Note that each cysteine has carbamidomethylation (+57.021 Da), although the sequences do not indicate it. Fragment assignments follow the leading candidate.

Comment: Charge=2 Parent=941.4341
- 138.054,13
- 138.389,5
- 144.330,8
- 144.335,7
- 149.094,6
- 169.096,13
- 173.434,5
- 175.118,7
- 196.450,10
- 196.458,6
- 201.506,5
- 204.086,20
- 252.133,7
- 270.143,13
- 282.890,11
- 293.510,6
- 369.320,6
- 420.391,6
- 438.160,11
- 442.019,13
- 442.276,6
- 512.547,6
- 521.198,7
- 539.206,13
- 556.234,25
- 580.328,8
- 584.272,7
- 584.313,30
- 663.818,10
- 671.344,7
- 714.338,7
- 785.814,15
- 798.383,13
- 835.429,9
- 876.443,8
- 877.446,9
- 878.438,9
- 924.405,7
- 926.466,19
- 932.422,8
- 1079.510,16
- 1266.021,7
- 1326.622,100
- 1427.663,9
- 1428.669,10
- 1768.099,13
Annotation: 1326.622 (y13+); 584.313 (y5+); 556.234 (b6+); 926.466 (y9+); 270.143 (int. PAT); 169.096 (int. PA); 539.206 (b6-NH3+); 798.383 (y16++); 438.160 (b5-NH3+); 663.818 (y13++); 1428.669 (y14+ iso1); 1427.663 (y14+); 932.422 (precursor-H2O++); 175.118 (y1+); 252.133 (int. PAT-H2O); 714.338 (y14++); 671.344 (y6+)
Leading candidate: DGNPATPSSEGPTSPPSQR
Match probability: 90%
Lower-ranked matches: none in contention
Mods: none
Calculated mass: 1880.8500 Da
Precursor mass error: +1.9 ppm
Share of listed intensity explained: 55%
Backbone bonds with an ion: 7 of 18
Protein match: DNA replication licensing factor MCM4 (MCM4, A0A671UPR7)
Location: 15-33

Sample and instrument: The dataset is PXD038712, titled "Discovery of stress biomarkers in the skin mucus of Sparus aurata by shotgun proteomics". The sample derives from Sparus aurata. Sample conditions: material: skin mucus; treatment: hypoxia. The digestion used trypsin. The measurements were made on Q Exactive.